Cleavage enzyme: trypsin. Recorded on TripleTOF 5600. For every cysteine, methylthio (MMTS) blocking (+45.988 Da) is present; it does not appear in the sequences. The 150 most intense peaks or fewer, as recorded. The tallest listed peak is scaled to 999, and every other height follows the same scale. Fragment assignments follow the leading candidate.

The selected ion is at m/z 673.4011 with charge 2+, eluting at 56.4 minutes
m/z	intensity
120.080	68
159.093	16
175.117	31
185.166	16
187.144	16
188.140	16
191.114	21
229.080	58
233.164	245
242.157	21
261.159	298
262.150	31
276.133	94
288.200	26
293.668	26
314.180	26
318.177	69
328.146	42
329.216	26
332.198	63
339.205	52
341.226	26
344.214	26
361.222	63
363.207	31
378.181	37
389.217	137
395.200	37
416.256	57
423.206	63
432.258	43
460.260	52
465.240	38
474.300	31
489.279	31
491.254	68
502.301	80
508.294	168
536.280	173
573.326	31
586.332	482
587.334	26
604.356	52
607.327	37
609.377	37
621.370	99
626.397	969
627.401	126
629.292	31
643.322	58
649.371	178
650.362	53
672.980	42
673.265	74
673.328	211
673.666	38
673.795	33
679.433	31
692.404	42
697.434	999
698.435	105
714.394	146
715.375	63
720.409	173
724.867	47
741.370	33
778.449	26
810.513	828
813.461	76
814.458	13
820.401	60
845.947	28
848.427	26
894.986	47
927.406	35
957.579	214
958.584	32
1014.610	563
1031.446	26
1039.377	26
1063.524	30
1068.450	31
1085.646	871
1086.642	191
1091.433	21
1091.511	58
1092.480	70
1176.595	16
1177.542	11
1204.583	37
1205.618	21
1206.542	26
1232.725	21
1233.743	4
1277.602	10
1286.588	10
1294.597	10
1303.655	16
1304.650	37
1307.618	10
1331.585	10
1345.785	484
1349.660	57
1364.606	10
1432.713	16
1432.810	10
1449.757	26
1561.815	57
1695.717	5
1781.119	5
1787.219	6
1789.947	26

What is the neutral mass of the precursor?
1344.788 Da; that is (m/z − 1.00728) times 2.

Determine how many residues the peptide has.
Residue count: 12.

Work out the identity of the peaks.
mz,ion
175.117,y1 +R
288.200,y2 +I
416.256,y3 +Q
626.397,y5 +PL
697.434,y6 +A
810.513,y7 +L
957.579,y8 +F
1014.610,y9 +G
1085.646,y10 +A
1232.725,y11 +F
261.159,b2 +LF
332.198,b3 +A
389.217,b4 +G
536.280,b5 +F
649.371,b6 +L
720.409,b7 +A
609.377,y5-NH3
314.180,b3-H2O
233.164,a2
361.222,a4
508.294,a5
621.370,a6
692.404,a7
1345.785,precursor
276.133,internal FAG
318.177,internal GFL
339.205,internal PLQ
423.206,internal FAGF
120.080,Imm-F
627.401,y5 iso1
698.435,y6 iso1
958.584,y8 iso1
1086.642,y10 iso1
1233.743,y11 iso1

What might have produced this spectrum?
- LFAGFLAPLQIR	very strong, 99%

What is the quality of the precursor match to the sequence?
The m/z should be 673.4032 in theory, so the error is -3.1 ppm.

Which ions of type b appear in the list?
b2, b3, b4, b5, b6 and b7.